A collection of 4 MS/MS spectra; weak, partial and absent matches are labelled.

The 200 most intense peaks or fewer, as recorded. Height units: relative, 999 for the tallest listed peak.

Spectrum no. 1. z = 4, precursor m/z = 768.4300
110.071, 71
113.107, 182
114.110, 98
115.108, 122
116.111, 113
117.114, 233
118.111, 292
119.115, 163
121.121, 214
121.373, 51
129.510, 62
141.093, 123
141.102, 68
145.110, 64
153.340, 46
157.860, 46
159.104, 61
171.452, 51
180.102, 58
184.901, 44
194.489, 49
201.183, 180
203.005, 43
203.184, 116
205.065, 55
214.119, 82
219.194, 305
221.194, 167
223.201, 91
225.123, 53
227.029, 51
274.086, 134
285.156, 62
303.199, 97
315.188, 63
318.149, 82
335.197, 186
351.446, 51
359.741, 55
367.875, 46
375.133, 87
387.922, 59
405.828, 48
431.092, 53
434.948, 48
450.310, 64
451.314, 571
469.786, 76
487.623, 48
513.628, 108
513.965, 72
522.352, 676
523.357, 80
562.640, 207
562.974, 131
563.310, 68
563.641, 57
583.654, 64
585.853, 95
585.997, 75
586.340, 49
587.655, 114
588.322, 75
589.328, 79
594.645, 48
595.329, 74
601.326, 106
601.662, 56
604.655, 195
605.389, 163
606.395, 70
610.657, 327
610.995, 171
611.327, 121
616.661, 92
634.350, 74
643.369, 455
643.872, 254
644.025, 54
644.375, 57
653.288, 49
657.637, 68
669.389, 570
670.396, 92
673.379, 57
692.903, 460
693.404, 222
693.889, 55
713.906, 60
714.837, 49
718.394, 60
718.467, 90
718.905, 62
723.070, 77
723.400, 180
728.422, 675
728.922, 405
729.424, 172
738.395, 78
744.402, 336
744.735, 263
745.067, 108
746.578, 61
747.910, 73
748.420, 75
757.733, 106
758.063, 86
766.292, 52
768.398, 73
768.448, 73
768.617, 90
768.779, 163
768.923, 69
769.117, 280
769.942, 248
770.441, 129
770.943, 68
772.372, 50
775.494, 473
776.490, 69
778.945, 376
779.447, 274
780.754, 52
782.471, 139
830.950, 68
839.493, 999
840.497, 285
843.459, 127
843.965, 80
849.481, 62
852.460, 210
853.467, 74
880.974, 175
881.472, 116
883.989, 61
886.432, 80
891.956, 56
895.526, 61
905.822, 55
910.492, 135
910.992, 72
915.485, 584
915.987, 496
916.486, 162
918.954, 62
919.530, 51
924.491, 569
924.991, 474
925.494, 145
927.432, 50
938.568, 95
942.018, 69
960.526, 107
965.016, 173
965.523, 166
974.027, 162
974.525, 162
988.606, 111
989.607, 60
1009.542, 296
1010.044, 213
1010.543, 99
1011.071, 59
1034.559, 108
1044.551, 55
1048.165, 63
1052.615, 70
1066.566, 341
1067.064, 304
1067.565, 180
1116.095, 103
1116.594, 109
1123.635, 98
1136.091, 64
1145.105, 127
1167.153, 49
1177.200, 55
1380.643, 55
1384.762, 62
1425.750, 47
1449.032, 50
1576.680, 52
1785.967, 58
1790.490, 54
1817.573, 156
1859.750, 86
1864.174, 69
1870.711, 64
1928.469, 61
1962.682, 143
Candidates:
1. (itraq8)-TK(itraq8)GQFDVATM(ox)GSVANVGLM(ox)AK(itraq8) as its M+1 isotope | 0.99
Fragment matches: [(451.314, "y1 +K(itraq8)"), (522.352, "y2 +A"), (669.389, "y3 +M(ox)"), (335.197, "y3(2+)"), (782.471, "y4 +L"), (839.493, "y5 +G"), (938.568, "y6 +V"), (469.786, "y6(2+)"), (1052.615, "y7 +N"), (1123.635, "y8 +A"), (843.459, "y14(2+)"), (585.853, "b5(2+)"), (643.369, "b6(2+) +D"), (692.903, "b7(2+) +V"), (728.422, "b8(2+) +A"), (778.945, "b9(2+) +T"), (852.460, "b10(2+) +M(ox)"), (880.974, "b11(2+) +G"), (924.491, "b12(2+) +S"), (974.027, "b13(2+) +V"), (1009.542, "b14(2+) +A"), (1066.566, "b15(2+) +N"), (1116.095, "b16(2+) +V"), (605.389, "y3-64"), (303.199, "y3-64(2+)"), (718.467, "y4-64"), (775.494, "y5-64"), (988.606, "y7-64"), (883.989, "y15-18(2+)"), (915.485, "b12-18(2+)"), (965.016, "b13-18(2+)"), (1136.091, "b17-17(2+)"), (205.065, "internal M(ox)G"), (214.119, "internal NV"), (285.156, "internal VAN"), (318.149, "internal GLM(ox)"), (113.107, "tag reporter"), (114.110, "tag reporter"), (115.108, "tag reporter"), (116.111, "tag reporter"), (117.114, "tag reporter"), (118.111, "tag reporter"), (119.115, "tag reporter"), (121.121, "tag reporter"), (523.357, "y2 iso1"), (606.395, "y3-64 iso1"), (643.872, "b6(2+) iso1"), (644.375, "b6(2+) iso2"), (670.396, "y3 iso1"), (693.404, "b7(2+) iso1"), (728.922, "b8(2+) iso1"), (729.424, "b8(2+) iso2"), (776.490, "y5-64 iso1"), (779.447, "b9(2+) iso1"), (840.497, "y5 iso1"), (843.965, "y14(2+) iso1"), (881.472, "b11(2+) iso1"), (915.987, "b12-18(2+) iso1"), (916.486, "b12-18(2+) iso2"), (924.991, "b12(2+) iso1"), (925.494, "b12(2+) iso2"), (965.523, "b13-18(2+) iso1"), (974.525, "b13(2+) iso1"), (989.607, "y7-64 iso1"), (1010.044, "b14(2+) iso1"), (1010.543, "b14(2+) iso2"), (1067.064, "b15(2+) iso1"), (1067.565, "b15(2+) iso2"), (1116.594, "b16(2+) iso1")]

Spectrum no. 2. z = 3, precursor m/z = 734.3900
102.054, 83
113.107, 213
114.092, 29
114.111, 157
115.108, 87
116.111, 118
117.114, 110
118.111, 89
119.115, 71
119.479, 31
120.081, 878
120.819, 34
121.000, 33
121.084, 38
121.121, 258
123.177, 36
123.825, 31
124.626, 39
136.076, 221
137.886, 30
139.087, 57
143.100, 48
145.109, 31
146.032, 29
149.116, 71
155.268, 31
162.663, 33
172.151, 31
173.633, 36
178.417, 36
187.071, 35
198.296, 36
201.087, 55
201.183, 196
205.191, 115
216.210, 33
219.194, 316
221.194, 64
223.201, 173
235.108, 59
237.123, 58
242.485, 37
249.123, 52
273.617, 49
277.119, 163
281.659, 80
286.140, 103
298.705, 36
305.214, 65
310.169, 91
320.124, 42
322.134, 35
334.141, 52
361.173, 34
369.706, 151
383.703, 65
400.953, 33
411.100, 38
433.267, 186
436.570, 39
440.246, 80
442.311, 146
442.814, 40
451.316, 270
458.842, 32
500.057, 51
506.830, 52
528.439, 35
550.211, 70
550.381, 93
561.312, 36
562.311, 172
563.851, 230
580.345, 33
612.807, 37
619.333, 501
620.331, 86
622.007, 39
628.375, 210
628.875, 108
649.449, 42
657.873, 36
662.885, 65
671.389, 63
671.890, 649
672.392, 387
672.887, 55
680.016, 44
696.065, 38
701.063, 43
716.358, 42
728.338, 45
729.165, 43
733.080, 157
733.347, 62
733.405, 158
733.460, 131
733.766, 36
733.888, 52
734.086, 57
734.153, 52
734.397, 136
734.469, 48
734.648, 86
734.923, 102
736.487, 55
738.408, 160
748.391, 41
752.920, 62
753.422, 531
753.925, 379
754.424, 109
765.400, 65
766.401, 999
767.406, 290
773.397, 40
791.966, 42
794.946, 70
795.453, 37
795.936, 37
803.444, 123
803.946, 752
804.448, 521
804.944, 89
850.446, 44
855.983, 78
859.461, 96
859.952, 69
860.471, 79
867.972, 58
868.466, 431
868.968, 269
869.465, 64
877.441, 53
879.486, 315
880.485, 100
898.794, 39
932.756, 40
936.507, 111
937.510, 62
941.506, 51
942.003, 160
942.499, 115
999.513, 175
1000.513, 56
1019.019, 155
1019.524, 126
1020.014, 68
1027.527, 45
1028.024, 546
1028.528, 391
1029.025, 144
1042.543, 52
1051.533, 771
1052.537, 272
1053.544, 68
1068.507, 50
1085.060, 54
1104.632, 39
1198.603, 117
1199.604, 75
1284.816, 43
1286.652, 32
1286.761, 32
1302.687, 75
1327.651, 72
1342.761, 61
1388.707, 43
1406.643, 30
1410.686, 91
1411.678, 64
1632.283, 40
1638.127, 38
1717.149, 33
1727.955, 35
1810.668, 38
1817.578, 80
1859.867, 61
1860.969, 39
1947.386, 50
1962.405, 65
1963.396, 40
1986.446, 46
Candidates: unknown

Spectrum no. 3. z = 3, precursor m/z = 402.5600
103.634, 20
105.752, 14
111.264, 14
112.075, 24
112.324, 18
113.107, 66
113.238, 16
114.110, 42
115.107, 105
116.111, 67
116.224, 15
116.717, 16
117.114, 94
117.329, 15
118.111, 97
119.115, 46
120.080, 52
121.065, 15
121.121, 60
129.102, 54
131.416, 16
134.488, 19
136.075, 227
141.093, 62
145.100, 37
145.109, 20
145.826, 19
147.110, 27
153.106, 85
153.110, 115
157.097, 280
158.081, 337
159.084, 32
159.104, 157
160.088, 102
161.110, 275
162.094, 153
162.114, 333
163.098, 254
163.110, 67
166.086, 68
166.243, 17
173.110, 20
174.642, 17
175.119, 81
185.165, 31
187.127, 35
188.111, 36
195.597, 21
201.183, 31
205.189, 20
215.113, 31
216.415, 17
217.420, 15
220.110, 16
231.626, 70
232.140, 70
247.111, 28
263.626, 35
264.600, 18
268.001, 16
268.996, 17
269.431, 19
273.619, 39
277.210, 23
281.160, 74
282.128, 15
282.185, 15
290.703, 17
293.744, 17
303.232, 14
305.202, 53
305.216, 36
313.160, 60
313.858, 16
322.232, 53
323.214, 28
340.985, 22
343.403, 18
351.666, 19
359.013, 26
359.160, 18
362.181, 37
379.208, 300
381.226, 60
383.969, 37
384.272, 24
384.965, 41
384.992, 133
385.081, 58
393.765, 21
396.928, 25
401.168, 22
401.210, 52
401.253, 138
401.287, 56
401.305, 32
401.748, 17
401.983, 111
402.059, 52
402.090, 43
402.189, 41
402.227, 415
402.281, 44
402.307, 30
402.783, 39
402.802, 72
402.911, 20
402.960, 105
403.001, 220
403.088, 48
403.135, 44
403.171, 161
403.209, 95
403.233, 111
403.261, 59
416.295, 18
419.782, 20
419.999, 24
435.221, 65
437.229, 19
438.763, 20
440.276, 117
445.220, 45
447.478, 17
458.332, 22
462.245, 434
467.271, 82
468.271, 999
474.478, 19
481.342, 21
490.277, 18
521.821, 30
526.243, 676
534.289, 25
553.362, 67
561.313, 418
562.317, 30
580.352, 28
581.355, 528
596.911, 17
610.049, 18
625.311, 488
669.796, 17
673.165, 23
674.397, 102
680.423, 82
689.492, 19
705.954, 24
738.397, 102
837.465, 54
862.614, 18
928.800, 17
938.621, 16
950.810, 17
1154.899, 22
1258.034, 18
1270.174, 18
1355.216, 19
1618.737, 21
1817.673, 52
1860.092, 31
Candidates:
1. (itraq8)-YIVM(ox)FGR | 0.99
Fragment matches: [(175.119, "y1 +R"), (232.140, "y2 +G"), (379.208, "y3 +F"), (526.243, "y4 +M(ox)"), (263.626, "y4(2+)"), (625.311, "y5 +V"), (313.160, "y5(2+)"), (738.397, "y6 +I"), (468.271, "b1 +(itraq8)-Y"), (581.355, "b2 +I"), (680.423, "b3 +V"), (215.113, "y2-17"), (362.181, "y3-17"), (462.245, "y4-64"), (231.626, "y4-64(2+)"), (561.313, "y5-64"), (281.160, "y5-64(2+)"), (674.397, "y6-64"), (440.276, "a1"), (553.362, "a2"), (381.226, "precursor-64(3+)"), (247.111, "internal VM(ox)"), (136.075, "immonium Y"), (305.216, "tag ion"), (113.107, "tag reporter"), (114.110, "tag reporter"), (115.107, "tag reporter"), (116.111, "tag reporter"), (117.114, "tag reporter"), (118.111, "tag reporter"), (119.115, "tag reporter"), (121.121, "tag reporter"), (562.317, "y5-64 iso1")]

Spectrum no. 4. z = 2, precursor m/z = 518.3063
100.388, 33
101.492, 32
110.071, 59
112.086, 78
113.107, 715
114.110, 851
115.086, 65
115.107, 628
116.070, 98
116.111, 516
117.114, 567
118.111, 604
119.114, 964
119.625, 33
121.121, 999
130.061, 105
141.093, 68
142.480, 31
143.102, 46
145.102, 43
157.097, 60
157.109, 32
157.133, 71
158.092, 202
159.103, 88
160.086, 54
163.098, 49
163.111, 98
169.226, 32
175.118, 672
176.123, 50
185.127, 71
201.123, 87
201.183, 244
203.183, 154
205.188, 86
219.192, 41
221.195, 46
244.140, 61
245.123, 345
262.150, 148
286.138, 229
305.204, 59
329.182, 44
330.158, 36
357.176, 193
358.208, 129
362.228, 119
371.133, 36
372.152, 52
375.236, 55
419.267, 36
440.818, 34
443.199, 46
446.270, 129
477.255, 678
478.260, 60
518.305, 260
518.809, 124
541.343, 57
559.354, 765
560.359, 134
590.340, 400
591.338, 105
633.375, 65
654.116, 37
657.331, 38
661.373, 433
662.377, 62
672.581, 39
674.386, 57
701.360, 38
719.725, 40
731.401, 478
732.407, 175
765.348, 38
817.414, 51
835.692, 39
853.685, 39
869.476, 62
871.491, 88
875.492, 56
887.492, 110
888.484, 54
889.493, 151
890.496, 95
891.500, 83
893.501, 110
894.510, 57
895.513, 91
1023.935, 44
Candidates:
1. (itraq8)-GDLAISR | 0.99
Fragment matches: [(175.118, "y1 +R"), (262.150, "y2 +S"), (375.236, "y3 +I"), (446.270, "y4 +A"), (559.354, "y5 +L"), (674.386, "y6 +D"), (362.228, "b1 +(itraq8)-G"), (477.255, "b2 +D"), (590.340, "b3 +L"), (661.373, "b4 +A"), (157.109, "y1-18"), (158.092, "y1-17"), (244.140, "y2-18"), (245.123, "y2-17"), (358.208, "y3-17"), (541.343, "y5-18"), (657.331, "y6-17"), (329.182, "y6-17(2+)"), (518.305, "precursor(2+)"), (157.133, "internal LA-28"), (185.127, "internal LA"), (201.123, "internal IS"), (112.086, "immonium R-17"), (113.107, "tag reporter"), (114.110, "tag reporter"), (115.107, "tag reporter"), (116.111, "tag reporter"), (117.114, "tag reporter"), (118.111, "tag reporter"), (119.114, "tag reporter"), (121.121, "tag reporter"), (176.123, "y1 iso1"), (478.260, "b2 iso1"), (518.809, "precursor(2+) iso1"), (560.359, "y5 iso1"), (591.338, "b3 iso1"), (662.377, "b4 iso1")]

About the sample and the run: The sample comes from Phaeodactylum tricornutum. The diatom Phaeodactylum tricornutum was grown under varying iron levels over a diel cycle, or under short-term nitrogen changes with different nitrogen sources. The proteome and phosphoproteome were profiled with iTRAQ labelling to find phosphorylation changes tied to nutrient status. Source instrument: LTQ Orbitrap Velos.